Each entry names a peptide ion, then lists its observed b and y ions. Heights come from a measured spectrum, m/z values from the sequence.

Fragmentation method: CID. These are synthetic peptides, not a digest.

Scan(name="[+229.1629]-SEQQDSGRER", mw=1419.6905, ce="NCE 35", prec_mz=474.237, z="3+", mass=np.array([175.119,230.635,259.146,302.662,304.162,317.202,360.175,446.245,460.263,488.234,552.755,559.275,574.303,604.316,623.797,702.362,719.343,817.389]), intensity=np.array([0.07,0.02,0.01,1.00,0.08,0.02,0.04,0.14,0.03,0.08,0.01,0.06,0.10,0.04,0.26,0.09,0.01,0.42]), annotation=["y1","y3^2","y4^2","y5^2","y2","b1","y6^2","b2","y3","y8^2","y9^2","b8^2","b3","y5","b9^2","b4","y6","b5"])

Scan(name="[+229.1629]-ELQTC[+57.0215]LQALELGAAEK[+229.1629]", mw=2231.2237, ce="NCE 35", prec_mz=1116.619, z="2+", mass=np.array([359.213,376.276,472.297,505.318,576.355,600.355,647.393,686.406,701.403,704.414,816.945,817.498,861.434,946.541,974.518,1059.625,1102.576,1130.662,1173.614,1258.720,1286.698,1371.804,1415.740,1528.824,1531.835,1585.846,1632.883,1656.883,1727.920,1760.941,1856.963,1874.026]), intensity=np.array([0.23,0.32,0.23,0.24,0.35,0.47,0.22,0.03,0.30,0.92,0.10,1.00,0.51,0.99,0.47,0.72,0.56,0.62,0.78,0.44,0.61,0.34,0.73,0.47,0.32,0.18,0.30,0.19,0.14,0.13,0.16,0.16]), annotation=["b1","y1","b2","y2","y3","b3","y4","y11^2","b4","y5","y13^2","y6","b5","y7","b6","y8","b7","y9","b8","y10","b9","y11","b10","b11","y12","b12","y13","b13","b14","y14","b15","y15"])

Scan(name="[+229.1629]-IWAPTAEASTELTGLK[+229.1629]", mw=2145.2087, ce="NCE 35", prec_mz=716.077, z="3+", mass=np.array([343.254,376.276,489.360,529.334,546.381,600.371,647.429,674.880,697.423,760.513,773.930,798.471,869.508,889.556,902.488,998.551,1069.588,1156.620,1257.668,1277.715]), intensity=np.array([0.03,1.00,0.49,0.05,0.97,0.10,0.31,0.02,0.05,0.13,0.02,0.03,0.03,0.05,0.02,0.05,0.07,0.05,0.03,0.02]), annotation=["b1","y1","y2","b2","y3","b3","y4","y11^2","b4","y5","y13^2","b5","b6","y6","y15^2","b7","b8","b9","b10","y10"])

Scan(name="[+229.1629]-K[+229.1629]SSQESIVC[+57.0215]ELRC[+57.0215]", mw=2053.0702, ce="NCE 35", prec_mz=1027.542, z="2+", mass=np.array([335.150,448.234,475.233,553.316,577.276,587.428,609.858,647.300,659.393,674.460,690.816,734.332,737.307,739.408,761.492,803.929,836.375,860.471,889.551,938.522,949.459,1036.491,1105.625,1165.534,1218.709,1293.593,1317.778,1380.625,1467.657,1477.808,1606.851,1719.935]), intensity=np.array([0.01,0.18,0.01,0.10,0.04,0.23,0.06,0.02,0.15,0.05,0.01,0.02,0.15,0.08,0.08,0.16,0.12,0.17,0.16,1.00,0.30,0.24,0.12,0.08,0.21,0.05,0.21,0.12,0.27,0.03,0.20,0.04]), annotation=["y2","y3","y7^2","b6^2","y4","b1","b7^2","y10^2","b8^2","b2","y11^2","y12^2","y5","b9^2","b3","b10^2","y6","b11^2","b4","b12^2","y7","y8","b6","y9","b7","y10","b8","y11","y12","b9","b10","b11"])

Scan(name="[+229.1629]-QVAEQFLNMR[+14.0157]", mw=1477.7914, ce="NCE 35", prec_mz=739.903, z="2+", mass=np.array([320.175,358.229,411.718,434.218,457.297,511.758,528.334,547.302,561.292,657.377,694.370,785.435,822.429,932.504,951.472,1022.509,1045.588,1121.577,1159.631,1290.671]), intensity=np.array([0.05,0.72,0.02,0.08,0.54,0.02,0.40,0.11,0.01,0.62,0.25,0.65,0.49,0.49,0.36,1.00,0.38,0.91,0.36,0.28]), annotation=["y2","b1","y6^2","y3","b2","y8^2","b3","y4","y9^2","b4","y5","b5","y6","b6","y7","y8","b7","y9","b8","b9"])

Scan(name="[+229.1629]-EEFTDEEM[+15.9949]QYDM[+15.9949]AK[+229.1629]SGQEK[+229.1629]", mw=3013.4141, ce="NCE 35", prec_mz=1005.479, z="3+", mass=np.array([376.276,488.255,603.366,635.324,676.884,690.398,734.398,736.371,777.430,815.929,851.398,953.476,980.441,1082.519,1109.484,1119.503,1134.688,1163.019,1256.519,1264.090,1320.080,1328.612,1384.578,1662.668]), intensity=np.array([0.22,0.22,0.11,0.11,0.78,0.22,0.22,0.11,0.33,0.11,1.00,0.44,0.22,0.78,0.33,0.22,0.11,0.11,0.22,0.22,0.33,0.22,0.11,0.44]), annotation=["y1","b2","y7^2","b3","y8^2","y4","y9^2","b4","y5","y10^2","b5","y12^2","b6","y14^2","b7","b14^2","y6","b15^2","b8","y17^2","b18^2","y18^2","b9","b11"])

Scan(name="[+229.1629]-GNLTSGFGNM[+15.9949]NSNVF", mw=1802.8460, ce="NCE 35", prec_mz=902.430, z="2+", mass=np.array([514.319,615.366,702.398,759.420,906.488,963.510,1077.553,1102.462,1189.494,1224.588,1290.542]), intensity=np.array([0.40,1.00,0.80,0.60,0.20,0.20,0.20,0.40,0.60,0.40,0.20]), annotation=["b3","b4","b5","b6","b7","b8","b9","y10","y11","b10","y12"])

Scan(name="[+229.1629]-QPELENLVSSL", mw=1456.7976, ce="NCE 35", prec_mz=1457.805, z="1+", mass=np.array([584.324,697.408,826.451,940.494,1053.578,1100.583,1152.646,1239.678,1326.710]), intensity=np.array([0.10,0.10,0.23,0.34,0.70,0.21,1.00,0.30,0.16]), annotation=["b3","b4","b5","b6","b7","y10","b8","b9","b10"])

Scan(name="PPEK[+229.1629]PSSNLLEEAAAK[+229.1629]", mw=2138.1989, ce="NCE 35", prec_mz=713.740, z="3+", mass=np.array([324.155,341.210,376.276,424.240,433.253,447.313,476.769,518.350,533.790,537.324,589.387,590.332,594.345,637.861,646.874,681.413,718.430,729.904,775.917,778.466,811.435,847.472,865.498,882.472,908.533,952.530,960.556,973.054,1021.580,1066.573,1073.640,1179.657,1274.715,1292.741,1421.784,1458.800]), intensity=np.array([0.08,0.05,0.53,0.01,0.06,0.69,0.03,0.82,0.12,0.04,0.56,0.43,0.03,0.13,0.44,0.72,0.06,0.03,0.70,0.23,0.80,1.00,0.04,0.32,0.10,0.04,0.16,0.03,0.06,0.04,0.02,0.06,0.01,0.03,0.01,0.01]), annotation=["b3","b4^2","y1","y6^2","b6^2","y2","b7^2","y3","b8^2","y8^2","y4","b9^2","y9^2","y10^2","b10^2","b4","y5","y12^2","b12^2","b5","b13^2","y6","b6","b15^2","y13^2","b7","y7","y14^2","y15^2","b8","y8","b9","y10","b10","b11","y12"])

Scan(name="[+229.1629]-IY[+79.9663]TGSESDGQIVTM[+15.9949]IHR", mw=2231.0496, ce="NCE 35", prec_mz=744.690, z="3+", mass=np.array([286.652,312.178,337.176,343.254,386.710,425.262,443.252,507.282,535.792,572.297,586.284,593.306,636.822,673.345,687.332,701.343,772.413,773.370,823.894,831.385,885.497,945.409,960.428,1013.556,1029.476,1047.460,1070.578,1162.487,1185.604,1219.508,1272.636,1347.567,1401.679,1460.651,1559.719]), intensity=np.array([0.03,0.16,0.03,0.11,0.03,0.19,0.13,0.05,0.26,0.29,0.22,0.09,0.17,0.85,0.38,0.42,1.00,0.39,0.11,0.20,0.48,0.11,0.48,0.09,0.46,0.11,0.06,0.29,0.05,0.07,0.03,0.18,0.02,0.05,0.03]), annotation=["y4^2","y2","y5^2","b1","y6^2","y3","y7^2","y8^2","y9^2","y4","b2","y10^2","y11^2","y5","b3","y12^2","y6","y14^2","y15^2","b5","y7","y16^2","b6","y8","b16^2","b7","y9","b8","y10","b9","y11","b10","y12","b11","b12"])

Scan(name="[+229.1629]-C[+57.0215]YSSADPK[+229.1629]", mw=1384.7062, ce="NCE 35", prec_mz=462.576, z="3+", mass=np.array([237.168,294.681,330.200,373.716,376.276,390.201,417.232,473.328,553.264,588.355,640.296,659.393,727.328,746.425,798.365,833.457,913.392]), intensity=np.array([0.28,0.09,0.02,0.05,0.25,0.03,0.07,1.00,0.18,0.46,0.05,0.46,0.07,0.03,0.04,0.01,0.08]), annotation=["y2^2","y3^2","y4^2","y5^2","y1","b1","y6^2","y2","b2","y3","b3","y4","b4","y5","b5","y6","b6"])

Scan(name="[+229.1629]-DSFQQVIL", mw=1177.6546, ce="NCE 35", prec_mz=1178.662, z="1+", mass=np.array([345.197,432.229,579.298,707.356,834.472,835.415,934.483,1047.567]), intensity=np.array([0.01,0.02,0.06,0.14,0.01,0.56,1.00,0.97]), annotation=["b1","b2","b3","b4","y7","b5","b6","b7"])

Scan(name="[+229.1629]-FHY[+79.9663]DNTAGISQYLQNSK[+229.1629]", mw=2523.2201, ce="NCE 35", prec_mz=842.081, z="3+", mass=np.array([376.276,377.239,379.167,409.750,436.681,463.308,491.282,493.702,514.298,544.226,555.311,577.351,579.745,598.827,608.255,655.369,664.797,683.880,705.409,708.313,719.399,757.327,769.922,772.343,818.493,826.944,853.874,872.354,910.416,974.446,981.557,986.397,1005.972,1031.467,1074.502,1074.983,1087.445,1109.615,1158.482,1196.647,1215.503,1309.731,1328.587,1366.753,1415.619,1543.678]), intensity=np.array([0.28,0.07,0.03,0.01,0.01,0.30,0.03,0.02,0.04,0.08,0.07,0.51,0.10,0.05,0.79,0.04,0.42,0.11,0.72,0.17,0.06,0.06,0.05,0.44,0.67,0.43,0.86,0.10,1.00,1.00,0.41,0.05,0.02,0.34,0.02,0.35,0.09,0.13,0.13,0.30,0.04,0.02,0.23,0.03,0.01,0.01]), annotation=["y1","b1","b3^2","y5^2","b4^2","y2","y6^2","b5^2","b2","b6^2","y7^2","y3","b7^2","y8^2","b8^2","y9^2","b9^2","y10^2","y4","b10^2","y11^2","b3","y12^2","b11^2","y5","y13^2","b12^2","b4","b13^2","b14^2","y6","b5","y15^2","b15^2","y16^2","b16^2","b6","y7","b7","y8","b8","y9","b9","y10","b10","b11"])

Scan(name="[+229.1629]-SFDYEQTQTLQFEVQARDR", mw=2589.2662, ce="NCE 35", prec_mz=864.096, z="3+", mass=np.array([372.709,464.271,579.298,631.336,681.860,742.361,744.411,745.889,796.413,871.404,873.454,924.964,999.462,1006.495,1020.522,1100.510,1137.543,1151.071,1208.585,1228.568,1329.616,1442.700,1570.759]), intensity=np.array([0.15,0.05,0.55,0.05,0.10,0.20,0.05,0.05,0.10,0.15,0.05,0.10,0.20,1.00,0.05,0.10,0.15,0.10,0.85,0.05,0.05,0.05,0.10]), annotation=["y6^2","b2","b3","y10^2","y11^2","b4","y6","y12^2","y13^2","b5","y7","y15^2","b6","y16^2","y8","b7","y18^2","b17^2","b18^2","b8","b9","b10","b11"])